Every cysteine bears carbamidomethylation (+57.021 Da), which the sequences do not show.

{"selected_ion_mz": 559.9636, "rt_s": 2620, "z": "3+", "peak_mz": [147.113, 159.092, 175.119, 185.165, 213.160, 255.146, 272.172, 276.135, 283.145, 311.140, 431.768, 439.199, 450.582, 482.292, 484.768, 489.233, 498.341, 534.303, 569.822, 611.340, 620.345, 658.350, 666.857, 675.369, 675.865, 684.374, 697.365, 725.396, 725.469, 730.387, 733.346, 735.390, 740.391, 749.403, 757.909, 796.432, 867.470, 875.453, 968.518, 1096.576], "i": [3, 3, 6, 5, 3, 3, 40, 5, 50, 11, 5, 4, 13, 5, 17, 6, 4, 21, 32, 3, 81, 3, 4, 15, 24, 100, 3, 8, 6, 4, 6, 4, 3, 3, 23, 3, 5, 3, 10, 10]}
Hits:
- YFQTAVSRPGLGEPR (very strong)
PTMs: none | Precursor error: +3.3 ppm | Bond coverage: 9 of 14 | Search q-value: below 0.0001 | Observed mass: 1676.869 Da
Peak annotations:
| m/z | ion |
|---|---|
| 175.119 | y1 |
| 255.146 | y2-NH3 |
| 272.172 | y2 |
| 276.135 | internal FQ |
| 283.145 | a2 |
| 311.140 | b2 |
| 439.199 | b3 |
| 484.768 | y9 2+ |
| 534.303 | y10 2+ |
| 569.822 | y11 2+ |
| 611.340 | y12-H2O 2+ |
| 620.345 | y12 2+ |
| 675.369 | y13-H2O 2+ |
| 675.865 | y13-NH3 2+ |
| 684.374 | y13 2+ |
| 725.396 | y7 |
| 749.403 | y14-NH3 2+ |
| 757.909 | y14 2+ |

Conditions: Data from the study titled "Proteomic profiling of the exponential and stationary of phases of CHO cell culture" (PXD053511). The sample under study is from Cricetulus griseus. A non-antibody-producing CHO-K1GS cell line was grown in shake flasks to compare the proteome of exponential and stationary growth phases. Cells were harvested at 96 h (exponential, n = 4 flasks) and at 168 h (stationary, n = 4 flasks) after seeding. Sample details: strain: CHO-K1GS (non-antibody producing); material: cell pellet; medium: CD FortiCHO with 4 mM L-glutamine; treatment: cycloheximide before harvest; dose: 100 µg/ml for 5 min; time: 96 h (exponential phase). Proteins were proteolysed with trypsin. Note that the data were acquired on Orbitrap Eclipse with HCD fragmentation.